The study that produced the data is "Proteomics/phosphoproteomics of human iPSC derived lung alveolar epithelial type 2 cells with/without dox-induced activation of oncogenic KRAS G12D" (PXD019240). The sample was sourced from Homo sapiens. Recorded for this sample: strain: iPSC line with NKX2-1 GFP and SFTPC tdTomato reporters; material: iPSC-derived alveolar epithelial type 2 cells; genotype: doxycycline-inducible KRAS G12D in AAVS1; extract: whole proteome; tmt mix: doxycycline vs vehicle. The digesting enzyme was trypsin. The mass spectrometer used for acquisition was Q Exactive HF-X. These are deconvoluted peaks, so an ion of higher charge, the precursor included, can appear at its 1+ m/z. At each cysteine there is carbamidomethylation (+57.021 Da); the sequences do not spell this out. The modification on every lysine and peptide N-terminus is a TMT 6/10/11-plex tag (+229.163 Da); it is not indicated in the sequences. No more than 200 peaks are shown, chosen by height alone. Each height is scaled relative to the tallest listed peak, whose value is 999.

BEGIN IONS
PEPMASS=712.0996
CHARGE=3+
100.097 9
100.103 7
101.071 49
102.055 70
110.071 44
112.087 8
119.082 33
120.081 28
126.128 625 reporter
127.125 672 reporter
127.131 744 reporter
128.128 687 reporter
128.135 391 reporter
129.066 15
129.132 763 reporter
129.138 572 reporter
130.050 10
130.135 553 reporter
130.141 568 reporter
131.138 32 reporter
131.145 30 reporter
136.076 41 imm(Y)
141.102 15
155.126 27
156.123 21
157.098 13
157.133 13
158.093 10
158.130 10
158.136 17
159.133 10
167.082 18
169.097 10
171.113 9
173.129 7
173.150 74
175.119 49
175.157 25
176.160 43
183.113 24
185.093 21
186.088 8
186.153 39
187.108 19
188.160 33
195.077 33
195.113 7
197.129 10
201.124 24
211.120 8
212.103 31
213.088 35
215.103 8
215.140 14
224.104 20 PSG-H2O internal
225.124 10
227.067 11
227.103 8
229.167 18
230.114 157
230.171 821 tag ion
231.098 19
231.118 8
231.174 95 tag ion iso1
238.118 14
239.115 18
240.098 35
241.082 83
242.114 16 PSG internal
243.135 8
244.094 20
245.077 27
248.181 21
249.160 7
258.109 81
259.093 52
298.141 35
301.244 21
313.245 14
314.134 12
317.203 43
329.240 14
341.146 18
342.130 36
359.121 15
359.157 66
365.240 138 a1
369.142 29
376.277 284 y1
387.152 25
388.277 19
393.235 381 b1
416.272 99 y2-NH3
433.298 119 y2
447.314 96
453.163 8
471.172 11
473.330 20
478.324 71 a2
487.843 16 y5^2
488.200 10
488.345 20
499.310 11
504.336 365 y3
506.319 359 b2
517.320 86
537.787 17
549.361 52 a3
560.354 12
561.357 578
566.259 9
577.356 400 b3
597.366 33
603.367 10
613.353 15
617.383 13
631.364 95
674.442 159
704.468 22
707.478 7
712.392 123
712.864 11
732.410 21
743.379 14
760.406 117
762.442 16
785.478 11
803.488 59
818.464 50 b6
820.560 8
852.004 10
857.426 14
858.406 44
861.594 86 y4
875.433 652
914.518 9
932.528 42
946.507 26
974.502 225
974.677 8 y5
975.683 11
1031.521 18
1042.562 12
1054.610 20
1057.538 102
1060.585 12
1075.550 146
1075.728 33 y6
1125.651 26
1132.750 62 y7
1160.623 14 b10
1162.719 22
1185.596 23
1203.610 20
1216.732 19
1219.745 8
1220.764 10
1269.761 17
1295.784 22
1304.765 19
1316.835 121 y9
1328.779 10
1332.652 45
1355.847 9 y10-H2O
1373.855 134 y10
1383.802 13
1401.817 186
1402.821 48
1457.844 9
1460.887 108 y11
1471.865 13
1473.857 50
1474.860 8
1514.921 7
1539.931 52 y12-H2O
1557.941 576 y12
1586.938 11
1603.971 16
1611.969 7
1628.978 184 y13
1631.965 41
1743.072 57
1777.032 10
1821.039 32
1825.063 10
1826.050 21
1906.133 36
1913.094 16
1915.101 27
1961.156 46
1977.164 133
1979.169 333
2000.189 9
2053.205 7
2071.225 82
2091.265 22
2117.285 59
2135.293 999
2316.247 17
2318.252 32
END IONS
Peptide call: YLAPSGPSGTLKAGK
Estimated probability: 99%
Share of listed intensity explained: 58%
From protein: Fascin (FSCN1, Q16658)
Position in protein: 230-244
Protein's organism: Homo sapiens